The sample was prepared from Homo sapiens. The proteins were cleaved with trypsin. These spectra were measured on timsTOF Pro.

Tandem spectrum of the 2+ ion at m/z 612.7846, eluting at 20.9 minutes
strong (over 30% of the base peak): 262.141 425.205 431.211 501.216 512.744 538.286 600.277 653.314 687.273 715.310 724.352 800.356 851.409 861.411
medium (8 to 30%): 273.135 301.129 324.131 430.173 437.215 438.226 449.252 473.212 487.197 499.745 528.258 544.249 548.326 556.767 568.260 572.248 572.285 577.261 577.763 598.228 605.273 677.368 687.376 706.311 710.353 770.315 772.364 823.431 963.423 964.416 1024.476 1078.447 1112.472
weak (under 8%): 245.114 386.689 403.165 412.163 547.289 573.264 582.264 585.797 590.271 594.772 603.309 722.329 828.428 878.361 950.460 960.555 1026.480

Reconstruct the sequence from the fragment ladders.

For the precursor at m/z 612.7846 in charge state 2+, the neutral mass is 1223.555 Da.

y ladder (C-terminus first), start = water + proton (19.018):
y2 262.141: +243.123 = possibly D + K, or R + S (order not shown)
y3 425.205: +163.064 = Y
y4 538.286: +113.081 = L/I
y5 653.314: +115.028 = D
y6 724.352: +71.038 = A
y7 861.411: +137.059 = H
y8 1024.476: +163.065 = Y
Spacing between the final y ion and MH+: 200.09 = possibly A + E (order not shown)

b series | from N-terminus | start H+ (1.007):
b ion 501.216: +500.209 = a stretch that the mass alone does not identify
b ion 572.248: +71.032 = A
b ion 687.273: +115.025 = D
b ion 800.356: +113.083 = L/I
b ion 963.423: +163.067 = Y
b ion 1078.447: +115.024 = D
From the end of the b ladder to the whole peptide (MH+, less water): 128.10 = K

Sequence with mass gaps: [200.09 Da]YHADLYDK. Leu and Ile weigh the same, so both are written L.

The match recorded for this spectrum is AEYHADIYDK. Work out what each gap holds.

200.09 Da is AE, whose residues add up to 200.080.
Whole peptide: calculated 1223.546 Da, measured 1223.555.

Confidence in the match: almost certain
Matched peaks:
245.114: y2-NH3
262.141: y2
273.135: internal YH-CO
301.129: internal YH
324.131: internal HAD
412.163: internal EYH-H2O
425.205: y3
430.173: internal EYH
431.211: y7++
437.215: internal HADI
473.212: b8-H2O++
487.197: internal YHAD
501.216: b4
512.744: y8++
538.286: y4
544.249: a5
568.260: y9-H2O++
572.248: b5
577.261: y9++
653.314: y5
687.273: b6
724.352: y6
772.364: a7
800.356: b7
861.411: y7
963.423: b8
1024.476: y8
1078.447: b9